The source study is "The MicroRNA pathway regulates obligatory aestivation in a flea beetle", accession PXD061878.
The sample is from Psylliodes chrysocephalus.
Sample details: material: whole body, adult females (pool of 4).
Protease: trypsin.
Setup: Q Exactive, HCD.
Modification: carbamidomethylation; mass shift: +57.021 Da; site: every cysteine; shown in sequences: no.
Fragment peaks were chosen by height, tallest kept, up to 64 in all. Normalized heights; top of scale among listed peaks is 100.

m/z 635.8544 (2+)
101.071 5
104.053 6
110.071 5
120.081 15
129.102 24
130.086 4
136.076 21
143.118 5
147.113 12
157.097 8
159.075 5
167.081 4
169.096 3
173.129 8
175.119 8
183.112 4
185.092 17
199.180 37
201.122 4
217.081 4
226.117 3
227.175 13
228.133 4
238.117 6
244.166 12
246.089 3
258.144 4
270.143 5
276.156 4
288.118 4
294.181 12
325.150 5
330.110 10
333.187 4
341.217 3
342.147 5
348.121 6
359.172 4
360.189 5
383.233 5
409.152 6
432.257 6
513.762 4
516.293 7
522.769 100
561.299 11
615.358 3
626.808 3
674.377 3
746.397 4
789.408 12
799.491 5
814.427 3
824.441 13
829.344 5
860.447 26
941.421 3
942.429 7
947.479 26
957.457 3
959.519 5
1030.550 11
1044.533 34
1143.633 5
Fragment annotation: 175.119 -> y1 | 333.187 -> y3 | 432.257 -> y4 | 561.299 -> y5 | 674.377 -> y6 | 789.408 -> y7 | 860.447 -> y8 | 947.479 -> y9 | 1044.533 -> y10 | 522.769 -> y10++ | 227.175 -> b2 | 513.762 -> y10-H2O++ | 199.180 -> a2 | 157.097 -> internal PS-CO | 159.075 -> internal SA | 167.081 -> internal PS-H2O | 173.129 -> internal VT-CO | 183.112 -> internal VT-H2O | 185.092 -> internal PS | 201.122 -> internal VT | 258.144 -> internal VTG
Best candidate: LIPSAS(fo)IEVTGR
Confidence: strong, 90%
Next best: none
Modifications: formylation on S6
Molecular formula: C55H95N15O19
Theoretical neutral mass: 1269.6929 Da
Explained intensity: 54%
Backbone bonds with an ion: 9 of 11
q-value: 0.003
Protein: Apolipophorin (PSYICH_LOCUS3168, A0A9P0CET2)
Taxon: Psylliodes chrysocephalus
Precursor neutral mass: 1269.694 Da